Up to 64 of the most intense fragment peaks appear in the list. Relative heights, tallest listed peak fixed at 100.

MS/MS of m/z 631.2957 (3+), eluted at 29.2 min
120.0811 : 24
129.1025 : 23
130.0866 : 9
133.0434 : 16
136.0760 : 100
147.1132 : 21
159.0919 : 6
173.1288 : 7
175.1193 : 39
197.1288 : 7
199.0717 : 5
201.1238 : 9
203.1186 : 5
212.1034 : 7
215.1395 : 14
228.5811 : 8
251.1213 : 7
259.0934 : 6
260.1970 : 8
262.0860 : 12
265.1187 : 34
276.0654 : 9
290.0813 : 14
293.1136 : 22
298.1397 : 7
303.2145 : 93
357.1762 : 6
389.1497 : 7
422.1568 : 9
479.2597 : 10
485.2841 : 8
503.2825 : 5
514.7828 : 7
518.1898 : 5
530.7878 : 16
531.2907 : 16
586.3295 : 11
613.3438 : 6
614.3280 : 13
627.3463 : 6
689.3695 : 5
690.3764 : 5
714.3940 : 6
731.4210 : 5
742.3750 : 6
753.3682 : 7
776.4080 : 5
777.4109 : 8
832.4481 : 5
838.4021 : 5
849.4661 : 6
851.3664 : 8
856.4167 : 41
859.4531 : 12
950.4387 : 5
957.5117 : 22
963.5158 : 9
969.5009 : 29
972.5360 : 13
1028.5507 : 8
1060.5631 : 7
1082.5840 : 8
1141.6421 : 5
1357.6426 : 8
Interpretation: YEEIDC(cam)LINDEHTIK
Probability correct: 0.99
Also possible: none close
Calculated monoisotopic mass: 1890.8669 Da | Error: -0.9 ppm | Matched intensity: 41% | Bond coverage: 10 of 14 | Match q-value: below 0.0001 | Neutral mass: 1890.865 Da | Stretches of unproven order: Y1-E2, D5-C6, E11-T13
Fragment matches:
ion	m/z
imm Y	136.0760
y7	856.4167
a2	265.1187
y8	969.5009
y1-H2O	129.1025
b2	293.1136
y1	147.1132
imm C(cam)	133.0434
b3	422.1568
y1-NH3	130.0866
y11	1357.6426
y2	260.1970
y9	1082.5840
internal IDC(cam)	389.1497
y6	742.3750
y5	627.3463
y7-H2O	838.4021
internal EIDC(cam)	518.1898

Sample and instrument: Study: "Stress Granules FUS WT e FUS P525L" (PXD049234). Taxon: Homo sapiens. The digesting enzyme was trypsin. Which instrument and fragmentation? Orbitrap Exploris 480 and HCD.